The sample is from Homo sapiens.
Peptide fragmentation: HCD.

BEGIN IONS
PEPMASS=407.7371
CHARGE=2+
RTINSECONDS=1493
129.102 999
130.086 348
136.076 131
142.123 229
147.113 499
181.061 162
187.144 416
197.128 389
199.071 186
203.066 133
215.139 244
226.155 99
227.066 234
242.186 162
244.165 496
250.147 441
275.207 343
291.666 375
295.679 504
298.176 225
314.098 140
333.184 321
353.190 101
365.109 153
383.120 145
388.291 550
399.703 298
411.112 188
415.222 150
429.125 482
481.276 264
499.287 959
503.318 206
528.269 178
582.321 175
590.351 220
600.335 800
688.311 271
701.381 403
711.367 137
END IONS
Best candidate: LTTPGTPK (near certain)
Monoisotopic mass: 813.4596 Da
Matched intensity: 56%
Bonds covered: 5 of 7
Protein's organism: Homo sapiens
Precursor neutral mass: 813.460 Da
Order taken from the database: P4-T6
Peaks accounted for: y(1)-H2O 129.102, y(1)-NH3 130.086, y(1) 147.113, a(2) 187.144, b(2)-H2O 197.128, b(2) 215.139, y(2)-H2O 226.155, y(2) 244.165, y(5)^2 250.147, y(6)-H2O^2 291.666, b(3)-H2O 298.176, y(5)-H2O 481.276, y(5) 499.287, y(6)-H2O 582.321, y(6) 600.335, y(7) 701.381